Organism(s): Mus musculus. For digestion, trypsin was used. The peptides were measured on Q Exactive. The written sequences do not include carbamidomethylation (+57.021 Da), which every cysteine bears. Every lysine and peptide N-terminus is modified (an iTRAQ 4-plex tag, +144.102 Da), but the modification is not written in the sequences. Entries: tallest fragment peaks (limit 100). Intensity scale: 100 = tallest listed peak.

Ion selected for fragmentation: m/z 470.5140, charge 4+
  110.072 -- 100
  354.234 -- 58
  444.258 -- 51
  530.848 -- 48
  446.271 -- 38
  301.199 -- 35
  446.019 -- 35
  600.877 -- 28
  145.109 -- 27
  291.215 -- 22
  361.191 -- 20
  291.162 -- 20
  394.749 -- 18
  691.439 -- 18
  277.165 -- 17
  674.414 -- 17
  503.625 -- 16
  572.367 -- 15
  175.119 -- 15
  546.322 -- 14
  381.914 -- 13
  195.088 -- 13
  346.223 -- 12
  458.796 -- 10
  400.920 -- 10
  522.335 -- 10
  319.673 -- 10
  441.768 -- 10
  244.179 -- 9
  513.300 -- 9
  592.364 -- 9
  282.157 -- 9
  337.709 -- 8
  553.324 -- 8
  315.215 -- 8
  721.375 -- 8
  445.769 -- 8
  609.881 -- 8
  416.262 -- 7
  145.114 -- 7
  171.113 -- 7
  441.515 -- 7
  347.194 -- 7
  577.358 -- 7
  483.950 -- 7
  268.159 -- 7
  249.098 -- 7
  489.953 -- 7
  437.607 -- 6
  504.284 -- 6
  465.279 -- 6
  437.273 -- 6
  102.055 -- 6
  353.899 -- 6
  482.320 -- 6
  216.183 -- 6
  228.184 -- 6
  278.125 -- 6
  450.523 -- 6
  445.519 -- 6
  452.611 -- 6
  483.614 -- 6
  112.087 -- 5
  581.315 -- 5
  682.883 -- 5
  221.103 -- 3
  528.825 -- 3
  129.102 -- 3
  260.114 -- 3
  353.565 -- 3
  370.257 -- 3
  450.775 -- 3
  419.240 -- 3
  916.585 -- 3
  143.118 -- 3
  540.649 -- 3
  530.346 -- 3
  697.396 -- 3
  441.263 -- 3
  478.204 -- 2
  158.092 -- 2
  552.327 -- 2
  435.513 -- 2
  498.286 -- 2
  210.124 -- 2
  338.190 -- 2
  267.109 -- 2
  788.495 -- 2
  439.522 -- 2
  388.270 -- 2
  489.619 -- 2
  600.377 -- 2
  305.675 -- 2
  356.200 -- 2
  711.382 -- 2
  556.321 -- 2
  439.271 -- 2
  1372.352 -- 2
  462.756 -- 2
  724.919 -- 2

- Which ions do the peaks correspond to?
  291.215 y1 +K | 691.439 y4 +PFR | 346.223 y4 2+ | 482.320 y5 2+ +K | 530.848 y6 2+ +P | 354.234 y6 3+ | 244.179 b1 +V | 315.215 b2 +A | 444.258 b3 +E | 581.315 b4 +H | 291.162 b4 2+ | 319.673 b5 2+ +G | 577.358 y3-NH3 | 674.414 y4-NH3 | 337.709 y4-NH3 2+ | 522.335 y6-NH3 2+ | 572.367 y7-H3PO4 2+ | 600.877 y8-H3PO4 2+ | 282.157 b4-H2O 2+ | 721.375 b6-H3PO4 | 361.191 b6-H3PO4 2+ | 216.183 a1 | 416.262 a3 | 553.324 a4 | 446.019 precursor-H3PO4 4+ | 195.088 internal HG | 249.098 internal EH-H2O | 267.109 internal EH | 370.257 internal PK | 102.055 imm. E | 110.072 imm. H | 112.087 imm. R-NH3 | 145.109 tag ion | 446.271 precursor-H3PO4 4+ iso1

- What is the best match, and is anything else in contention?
  VAEHGT[Phospho]PKPFRK
Certainty: 0.99